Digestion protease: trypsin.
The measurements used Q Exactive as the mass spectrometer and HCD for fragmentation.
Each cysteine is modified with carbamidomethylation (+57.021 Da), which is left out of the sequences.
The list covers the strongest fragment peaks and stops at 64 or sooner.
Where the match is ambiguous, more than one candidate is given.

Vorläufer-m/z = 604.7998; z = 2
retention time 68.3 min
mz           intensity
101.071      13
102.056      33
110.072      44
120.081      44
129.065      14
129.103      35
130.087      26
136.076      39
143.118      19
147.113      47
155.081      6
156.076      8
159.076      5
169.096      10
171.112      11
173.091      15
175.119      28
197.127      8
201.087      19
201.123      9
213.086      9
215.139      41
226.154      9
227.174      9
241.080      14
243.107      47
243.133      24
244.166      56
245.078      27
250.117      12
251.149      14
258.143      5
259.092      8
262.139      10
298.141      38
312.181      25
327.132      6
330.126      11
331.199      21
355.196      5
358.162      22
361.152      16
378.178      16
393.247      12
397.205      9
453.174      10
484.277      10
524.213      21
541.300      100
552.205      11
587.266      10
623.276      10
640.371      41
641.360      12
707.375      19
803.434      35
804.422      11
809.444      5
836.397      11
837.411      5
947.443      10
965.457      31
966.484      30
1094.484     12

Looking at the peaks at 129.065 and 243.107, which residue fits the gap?
The two peaks differ by 114.042; this matches asparagine (N), residue mass 114.043.

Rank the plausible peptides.
AGNYYVPAEPK
Probability correct: 99%

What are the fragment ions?
- 541.300: y5
- 244.166: y2
- 243.107: b3
- 147.113: y1
- 640.371: y6
- 136.076: immonium Y
- 298.141: int. PAE
- 129.103: y1-H2O
- 803.434: y7
- 102.056: immonium E
- 966.484: y8
- 130.087: y1-NH3
- 129.065: b2
- 101.071: a2
- 836.397: b8
- 552.205: b5-NH3
- 947.443: b9-H2O
- 226.154: y2-H2O
- 355.196: y3-H2O

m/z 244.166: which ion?
The ion y2 gives the peak at m/z 244.166; it corresponds to the last 2 residues (PK), charge 1+.

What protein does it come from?
Large ribosomal subunit protein uL30 (RPL7, Q5ZJ56, Gallus gallus), residues 76 to 86; it is shared, with other genes numbering 2.